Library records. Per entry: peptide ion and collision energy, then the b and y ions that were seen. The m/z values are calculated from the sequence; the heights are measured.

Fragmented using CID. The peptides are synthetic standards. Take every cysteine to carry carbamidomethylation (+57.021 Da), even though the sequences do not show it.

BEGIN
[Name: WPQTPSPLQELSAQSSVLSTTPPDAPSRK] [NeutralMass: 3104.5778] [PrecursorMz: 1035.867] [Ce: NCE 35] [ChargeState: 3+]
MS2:
1297.177; 9999 [y25^2] / 867.468; 3798 [y8] / 1347.701; 2700 [y26^2] / 1205.135; 2500 [y23^2] /
968.516; 2300 [y9] / 558.336; 2199 [y5] / 1156.596; 1800 [y11] / 1269.680; 900 [y12] /
1277.652; 900 [b11] / 1364.684; 900 [b12] / 513.246; 800 [b4] / 871.458; 800 [y17^2] /
1411.730; 800 [y27^2] / 914.974; 700 [y18^2] / 1069.564; 700 [y10] / 673.363; 600 [y6] /
770.416; 600 [y7] / 771.910; 600 [y15^2] / 1248.651; 600 [y24^2] / 1460.257; 600 [y28^2] /
434.238; 500 [y8^2] / 907.467; 500 [b8] / 1368.748; 500 [y13] / 487.299; 400 [y4] /
697.330; 400 [b6] / 728.394; 400 [y14^2] / 971.516; 400 [y19^2] / 1100.066; 400 [y21^2] /
1164.568; 400 [b10] / 1435.722; 400 [b13] / 412.198; 300 [b3] / 635.344; 300 [y12^2] /
1563.780; 300 [b14] / 484.762; 200 [y9^2] / 610.298; 200 [b5] / 1455.780; 200 [y14] /
1542.812; 200 [y15] / 1650.812; 200 [b15] / 1670.871; 200 [y16] / 385.711; 100 [y7^2] /
535.285; 100 [y10^2] / 578.801; 100 [y11^2] / 794.383; 100 [b7] / 835.939; 100 [y16^2] /
1836.913; 100 [b17]
END

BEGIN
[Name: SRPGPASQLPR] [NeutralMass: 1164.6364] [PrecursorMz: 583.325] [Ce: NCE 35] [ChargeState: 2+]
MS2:
922.510; 9999 [y9] / 566.305; 5400 [b6] / 461.759; 4399 [y9^2] / 385.256; 2900 [y3] /
894.479; 2800 [b9] / 768.436; 1500 [y7] / 244.140; 1300 [b2] / 781.395; 1200 [b8] /
513.314; 1100 [y4] / 825.458; 1100 [y8] / 600.346; 1000 [y5] / 496.270; 800 [b10^2] /
539.809; 800 [y10^2] / 495.267; 600 [b5] / 991.532; 600 [b10] / 671.383; 500 [y6] /
175.119; 400 [y1] / 272.172; 300 [y2] / 327.172; 300 [b7^2] / 653.337; 300 [b7] /
341.193; 200 [b3] / 447.743; 200 [b9^2] / 248.137; 100 [b5^2] / 398.215; 100 [b4]
END

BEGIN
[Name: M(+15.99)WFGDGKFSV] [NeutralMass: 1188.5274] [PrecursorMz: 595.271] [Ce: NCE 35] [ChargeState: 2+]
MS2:
536.732; 9999 [b9^2] / 709.352; 6269 [y7] / 856.420; 6269 [y8] / 334.122; 3879 [b2] /
481.190; 3730 [b3] / 537.303; 3730 [y5] / 710.260; 2090 [b6] / 985.424; 1642 [b8] /
838.355; 1493 [b7] / 538.212; 1343 [b4] / 653.239; 1194 [b5] / 352.187; 1045 [y3] /
480.282; 1045 [y4] / 205.118; 895 [y2] / 521.753; 895 [y9^2] / 1072.456; 895 [b9] /
652.330; 746 [y6] / 493.215; 448 [b8^2] / 1042.499; 448 [y9] / 428.714; 149 [y8^2]
END

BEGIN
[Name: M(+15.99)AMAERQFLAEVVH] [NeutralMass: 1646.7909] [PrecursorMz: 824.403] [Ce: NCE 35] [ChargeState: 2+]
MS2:
1492.729; 9999 [b13] / 647.800; 6205 [b11^2] / 1393.660; 4826 [b12] / 1294.592; 3103 [b11] /
697.334; 2413 [b12^2] / 1094.512; 2413 [b9] / 1165.549; 2069 [b10] / 1429.726; 2069 [y12] /
583.278; 1723 [b10^2] / 255.145; 1034 [y2] / 554.293; 1034 [y5] / 981.428; 1034 [b8] /
354.214; 690 [y3] / 483.256; 690 [y4] / 547.760; 690 [b9^2] / 667.377; 690 [y6] /
706.301; 690 [b6] / 746.868; 690 [b13^2] / 1098.605; 690 [y9]
END

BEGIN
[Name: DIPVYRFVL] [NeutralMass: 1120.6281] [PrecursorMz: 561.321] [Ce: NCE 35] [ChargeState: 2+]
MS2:
447.266; 9999 [y7^2] / 495.774; 1999 [b8^2] / 893.524; 1000 [y7] / 229.118; 200 [b2] /
697.403; 200 [y5] / 990.541; 200 [b8] / 534.340; 100 [y4]
END

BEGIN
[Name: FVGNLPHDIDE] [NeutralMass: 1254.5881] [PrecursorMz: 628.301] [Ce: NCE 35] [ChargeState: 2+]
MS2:
1009.458; 9999 [y9] / 725.310; 7499 [y6] / 554.775; 5497 [b10^2] / 531.293; 2500 [b5] /
993.515; 2500 [b9] / 838.394; 1899 [y7] / 263.087; 1800 [y2] / 247.144; 1700 [b2] /
505.233; 1400 [y9^2] / 1108.527; 1400 [y10] / 497.261; 1000 [b9^2] / 765.404; 900 [b7] /
952.437; 800 [y8] / 880.431; 700 [b8] / 418.208; 600 [b4] / 440.719; 500 [b8^2] /
491.198; 500 [y4] / 376.171; 300 [y3] / 383.206; 300 [b7^2] / 304.166; 200 [b3] /
363.159; 200 [y6^2] / 419.701; 200 [y7^2]
END

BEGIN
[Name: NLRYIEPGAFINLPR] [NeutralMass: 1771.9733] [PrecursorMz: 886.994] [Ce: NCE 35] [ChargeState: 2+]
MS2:
984.562; 9999 [y9] / 789.425; 5097 [b6] / 1389.753; 2300 [y12] / 1113.605; 1600 [y10] /
1226.689; 1200 [y11] / 1014.537; 700 [b9] / 1161.605; 700 [b10] / 1501.816; 700 [b13] /
384.235; 600 [b3] / 660.383; 600 [b5] / 773.430; 600 [y13^2] / 1388.732; 600 [b12] /
581.306; 400 [b10^2] / 830.488; 400 [y7] / 1274.689; 400 [b11] / 385.256; 300 [y3] /
547.299; 300 [b4] / 751.412; 300 [b13^2] / 759.451; 300 [y6] / 829.972; 300 [y14^2] /
272.172; 200 [y2] / 499.299; 200 [y4] / 507.772; 200 [b9^2] / 612.383; 200 [y5] /
943.500; 200 [b8] / 1598.869; 100 [b14]
END

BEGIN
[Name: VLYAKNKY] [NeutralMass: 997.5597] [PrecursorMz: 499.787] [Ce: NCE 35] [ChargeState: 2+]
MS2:
786.414; 9999 [y6] / 393.711; 9799 [y6^2] / 450.253; 3999 [y7^2] / 623.351; 3200 [y5] /
213.160; 2900 [b2] / 552.314; 1500 [y4] / 376.223; 1100 [b3] / 817.493; 1000 [b7] /
424.219; 700 [y3] / 182.081; 600 [y1] / 409.250; 500 [b7^2] / 447.260; 400 [b4] /
899.499; 400 [y7] / 310.176; 200 [y2] / 575.355; 200 [b5] / 689.398; 200 [b6] /
276.661; 100 [y4^2] / 312.179; 100 [y5^2]
END

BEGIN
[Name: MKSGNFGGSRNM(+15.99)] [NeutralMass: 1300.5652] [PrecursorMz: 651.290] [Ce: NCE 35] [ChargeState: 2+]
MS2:
1042.437; 9999 [y10] / 637.272; 5688 [y6] / 585.770; 3447 [y11^2] / 568.767; 3103 [b11^2] /
784.341; 2932 [y7] / 955.405; 2585 [y9] / 260.143; 2241 [b2] / 1136.527; 1897 [b11] /
580.251; 1551 [y5] / 518.239; 1034 [b5] / 523.229; 862 [y4] / 665.308; 862 [b6] /
347.175; 690 [b3] / 898.384; 690 [y8] / 436.197; 517 [y3] / 1022.484; 517 [b10] /
722.329; 345 [b7] / 779.350; 345 [b8] / 280.096; 172 [y2] / 511.745; 172 [b10^2] /
1170.532; 172 [y11]
END

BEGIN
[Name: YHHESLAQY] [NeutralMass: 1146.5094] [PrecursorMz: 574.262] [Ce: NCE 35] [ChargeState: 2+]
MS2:
483.725; 9999 [b8^2] / 838.384; 1500 [b7] / 419.696; 1000 [b7^2] / 767.347; 800 [b6] /
966.443; 500 [b8] / 310.140; 400 [y2] / 182.081; 200 [y1] / 301.130; 200 [b2] /
381.177; 200 [y3] / 492.730; 200 [y8^2] / 654.263; 200 [b5] / 847.394; 200 [y7] /
384.177; 100 [b6^2] / 438.188; 100 [b3] / 567.231; 100 [b4]
END